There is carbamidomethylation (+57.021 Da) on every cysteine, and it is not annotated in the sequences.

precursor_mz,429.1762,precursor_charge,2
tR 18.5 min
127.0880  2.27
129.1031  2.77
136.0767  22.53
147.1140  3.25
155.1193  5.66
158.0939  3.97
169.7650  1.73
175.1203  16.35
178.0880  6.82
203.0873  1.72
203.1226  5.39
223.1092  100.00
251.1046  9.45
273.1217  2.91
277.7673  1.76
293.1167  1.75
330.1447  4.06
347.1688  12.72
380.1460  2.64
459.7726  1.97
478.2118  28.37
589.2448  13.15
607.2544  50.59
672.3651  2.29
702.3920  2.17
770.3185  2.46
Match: SYEMGDR
Assignment confidence: near certain, 99%
Molecular formula: C34H52N10O14S
Theoretical neutral mass: 856.3385 Da
Error: -0.8 ppm
Matched intensity: 88%
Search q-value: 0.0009
Protein's organism: Trichoplusia ni
Order not shown by the fragments: G5-D6
Matched peaks: imm. Y (136.0767); y1-NH3 (158.0939); y1 (175.1203); a2 (223.1092); b2 (251.1046); y2-NH3 (273.1217); internal-YE (293.1167); y3-NH3 (330.1447); y3 (347.1688); b3 (380.1460); y4 (478.2118); y5-H2O (589.2448); y5 (607.2544); y6 (770.3185)

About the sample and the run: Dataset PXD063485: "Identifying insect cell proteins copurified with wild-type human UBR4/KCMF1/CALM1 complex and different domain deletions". Source organism: Trichoplusia ni. Sample conditions: strain: High Five cells; material: purified recombinant human UBR4/KCMF1/CALM1 complex with copurified insect proteins; extract: HisTrap affinity and size-exclusion purification. Protein digestion was performed with trypsin. The fragmentation method was HCD, and the measurements were made on Orbitrap Exploris 480.